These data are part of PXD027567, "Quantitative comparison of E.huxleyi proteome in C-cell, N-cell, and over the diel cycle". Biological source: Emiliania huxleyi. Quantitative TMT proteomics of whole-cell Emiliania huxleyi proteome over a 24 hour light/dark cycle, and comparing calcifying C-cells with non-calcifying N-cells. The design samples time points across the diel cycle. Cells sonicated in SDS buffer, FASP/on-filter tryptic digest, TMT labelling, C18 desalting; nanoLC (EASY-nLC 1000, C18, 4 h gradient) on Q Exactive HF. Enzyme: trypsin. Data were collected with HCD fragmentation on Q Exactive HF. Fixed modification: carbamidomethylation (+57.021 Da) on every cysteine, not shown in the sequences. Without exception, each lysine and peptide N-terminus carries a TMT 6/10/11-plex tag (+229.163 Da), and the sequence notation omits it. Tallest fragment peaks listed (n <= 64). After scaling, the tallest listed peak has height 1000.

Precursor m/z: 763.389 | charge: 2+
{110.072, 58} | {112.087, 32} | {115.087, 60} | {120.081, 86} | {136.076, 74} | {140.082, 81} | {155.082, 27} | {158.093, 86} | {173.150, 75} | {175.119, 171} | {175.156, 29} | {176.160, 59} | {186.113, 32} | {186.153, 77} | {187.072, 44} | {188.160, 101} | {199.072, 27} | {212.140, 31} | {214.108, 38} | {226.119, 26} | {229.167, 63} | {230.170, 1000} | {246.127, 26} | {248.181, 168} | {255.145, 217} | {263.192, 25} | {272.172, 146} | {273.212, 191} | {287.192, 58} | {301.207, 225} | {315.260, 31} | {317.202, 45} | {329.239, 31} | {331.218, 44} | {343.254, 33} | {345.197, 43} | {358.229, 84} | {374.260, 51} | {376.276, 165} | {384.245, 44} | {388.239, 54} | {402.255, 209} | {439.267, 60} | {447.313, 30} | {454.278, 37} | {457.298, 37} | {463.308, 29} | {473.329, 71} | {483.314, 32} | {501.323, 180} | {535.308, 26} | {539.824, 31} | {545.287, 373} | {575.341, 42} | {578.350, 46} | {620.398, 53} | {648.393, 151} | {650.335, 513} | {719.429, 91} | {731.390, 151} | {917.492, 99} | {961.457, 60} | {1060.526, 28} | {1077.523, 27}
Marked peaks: 175.119 y1 +R; 272.172 y2 +P; 545.287 y4 +CI; 301.207 b1 +A; 402.255 b2 +T; 501.323 b3 +V; 648.393 b4 +F; 719.429 b5 +A; 158.093 y1-NH3; 255.145 y2-NH3; 961.457 y8-CH4SO; 1060.526 y9-CH4SO; 384.245 b2-H2O; 483.314 b3-H2O; 917.492 b7-CH4SO; 1077.523 b8-CH4SO; 273.212 a1; 374.260 a2; 473.329 a3; 620.398 a4; 731.390 p-CH4SO²⁺; 112.087 imm. R-NH3; 120.081 imm. F; 230.170 whole tag
Best match: ATVFAM[Oxidation]DCIPR
Match confidence: 0.99
Mods: oxidation on M6
Calculated mass: 1524.7632 Da
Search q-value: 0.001
Protein: NAD(P) transhydrogenase, mitochondrial (EHUX00137_LOCUS26172, A0A7S3STK5)
Protein positions: 145-155
Taxon: Emiliania huxleyi